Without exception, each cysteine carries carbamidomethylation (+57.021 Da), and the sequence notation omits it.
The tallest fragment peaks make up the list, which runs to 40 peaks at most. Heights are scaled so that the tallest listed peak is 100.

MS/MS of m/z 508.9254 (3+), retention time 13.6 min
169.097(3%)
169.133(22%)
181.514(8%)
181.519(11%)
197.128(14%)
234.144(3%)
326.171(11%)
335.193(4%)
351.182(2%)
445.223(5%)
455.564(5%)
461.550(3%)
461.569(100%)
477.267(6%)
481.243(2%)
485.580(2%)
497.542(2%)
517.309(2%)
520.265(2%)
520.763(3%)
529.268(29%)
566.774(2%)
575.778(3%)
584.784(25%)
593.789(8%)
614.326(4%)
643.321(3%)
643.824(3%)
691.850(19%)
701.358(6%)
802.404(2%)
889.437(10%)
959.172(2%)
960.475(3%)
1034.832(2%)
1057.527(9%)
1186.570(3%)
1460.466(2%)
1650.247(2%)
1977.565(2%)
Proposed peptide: AAPVEPASTSHAATSK [0.99]
Chemical formula: C64H105N19O24
Calculated monoisotopic mass: 1523.7580 Da
Intensity explained: 85%
Bond coverage: 12 of 15
Residues the ladder does not order: S15-K16
Peak assignments:
| m/z | ion |
|---|---|
| 461.569 | y14 3+ |
| 529.268 | y11 2+ |
| 584.784 | y12-H2O 2+ |
| 169.133 | int(PV-CO) |
| 691.850 | y14 2+ |
| 197.128 | int(PV) |
| 326.171 | int(PVE) |
| 889.437 | y9 |
| 1057.527 | y11 |
| 593.789 | y12 2+ |
| 477.267 | y5 |
| 701.358 | y7 |
| 445.223 | y9 2+ |
| 614.326 | y6 |
| 335.193 | y3 |
| 234.144 | y2 |
| 169.097 | int(AP) |
| 643.824 | y13 2+ isotope |
| 643.321 | y13 2+ |
| 1186.570 | y12 |
| 520.763 | y11-H2O 2+ isotope |
| 960.475 | y10 |
| 802.404 | y8 |
| 351.182 | y7 2+ |
| 520.265 | y11-H2O 2+ |

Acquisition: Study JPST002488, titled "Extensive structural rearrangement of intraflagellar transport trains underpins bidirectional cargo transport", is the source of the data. Sampled organism(s): Chlamydomonas reinhardtii. The sample: strain: CC-4422 (dhc1b-3, mt+); genotype: dhc1b-3 temperature-sensitive dynein-2 heavy chain mutant; material: cilia; treatment: 34 °C for 10 hours, in situ DSSO cross-linking; medium: Tris-acetate-phosphate (TAP); extract: DSSO cross-linked peptides, size exclusion chromatography fraction; fraction: SEC C4. Enzyme: trypsin. The experiment used Orbitrap Eclipse as its mass spectrometer.